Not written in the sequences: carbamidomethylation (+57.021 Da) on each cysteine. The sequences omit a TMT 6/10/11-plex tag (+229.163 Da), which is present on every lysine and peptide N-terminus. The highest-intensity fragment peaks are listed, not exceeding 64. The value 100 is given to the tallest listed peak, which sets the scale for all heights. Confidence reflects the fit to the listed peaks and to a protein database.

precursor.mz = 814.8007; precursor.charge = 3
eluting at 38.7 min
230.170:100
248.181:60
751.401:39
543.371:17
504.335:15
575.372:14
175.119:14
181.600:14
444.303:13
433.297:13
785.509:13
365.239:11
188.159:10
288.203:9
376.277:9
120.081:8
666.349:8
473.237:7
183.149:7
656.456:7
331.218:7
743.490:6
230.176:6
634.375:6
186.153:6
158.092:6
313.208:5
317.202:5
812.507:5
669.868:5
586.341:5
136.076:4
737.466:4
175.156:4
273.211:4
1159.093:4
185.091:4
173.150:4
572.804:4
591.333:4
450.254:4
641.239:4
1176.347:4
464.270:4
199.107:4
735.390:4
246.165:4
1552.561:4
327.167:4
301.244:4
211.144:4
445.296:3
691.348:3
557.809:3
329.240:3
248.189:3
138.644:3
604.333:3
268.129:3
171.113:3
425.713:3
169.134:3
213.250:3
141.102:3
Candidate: TLVLSSSPTSPTQEPLAAGK (high, 99%)
Monoisotopic mass: 2441.3783 Da | Intensity explained: 40% | Bond coverage: 10 of 19 | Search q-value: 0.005 | Source protein: Rab-3A-interacting protein (Rab3ip, Q62739) | Residues: 241-260 | Taxon: Rattus norvegicus | Precursor neutral mass: 2441.380 Da | Order not shown by the fragments: S6-E14, P15-L16
Matched peaks: 230.17 intact tag, 543.37 b3, 504.34 y3, 575.37 y4, 444.30 b2, 433.30 y2, 785.51 y6, 376.28 y1, 666.35 internal PTQEPL, 656.46 b4, 331.22 b1, 743.49 b5, 812.51 b6-H2O, 327.17 internal PTQ

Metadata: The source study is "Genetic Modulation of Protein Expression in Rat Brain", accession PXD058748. The sample material stems from Rattus norvegicus. Sample conditions: material: whole brain. The peptides come from proteins digested with trypsin. The mass spectrometer used was Orbitrap Fusion, with HCD as the fragmentation method.